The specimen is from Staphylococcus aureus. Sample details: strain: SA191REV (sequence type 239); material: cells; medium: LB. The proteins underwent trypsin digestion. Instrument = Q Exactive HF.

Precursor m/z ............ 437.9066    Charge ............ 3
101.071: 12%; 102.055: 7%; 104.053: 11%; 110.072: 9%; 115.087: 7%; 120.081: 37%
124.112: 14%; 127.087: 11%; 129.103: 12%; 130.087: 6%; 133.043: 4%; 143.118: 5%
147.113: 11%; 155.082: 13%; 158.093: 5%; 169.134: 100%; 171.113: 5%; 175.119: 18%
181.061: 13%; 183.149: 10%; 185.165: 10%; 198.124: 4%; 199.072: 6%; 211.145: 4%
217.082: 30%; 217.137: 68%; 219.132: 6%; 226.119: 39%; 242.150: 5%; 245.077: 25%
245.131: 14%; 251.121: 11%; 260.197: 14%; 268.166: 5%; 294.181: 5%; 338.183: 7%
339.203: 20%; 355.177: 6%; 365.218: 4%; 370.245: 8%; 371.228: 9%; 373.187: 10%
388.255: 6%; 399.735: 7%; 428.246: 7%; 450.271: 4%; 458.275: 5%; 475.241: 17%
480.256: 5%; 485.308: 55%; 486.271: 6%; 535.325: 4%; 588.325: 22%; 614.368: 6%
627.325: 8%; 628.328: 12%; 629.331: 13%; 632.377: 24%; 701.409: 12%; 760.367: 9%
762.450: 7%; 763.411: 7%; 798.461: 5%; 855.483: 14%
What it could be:
1. DEVIGPLLHYR (0.99)
Mods: none
Molecular formula: C60H94N16O17
Theoretical neutral mass: 1310.6983 Da
Precursor mass error: -0.2 ppm
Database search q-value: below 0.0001
Precursor neutral mass: 1310.698 Da
Assigned peaks:
a(2) 217.08
b(2) 245.08
y(4) 588.33
y(1) 175.12
y(3) 475.24
y(7) 855.48
y(5) 701.41
H immonium 110.07
E immonium 102.06
y(2) 338.18
y(7)++ 428.25
y(6)++ 399.74
internal IGP 268.17
y(1)-NH3 158.09
y(6) 798.46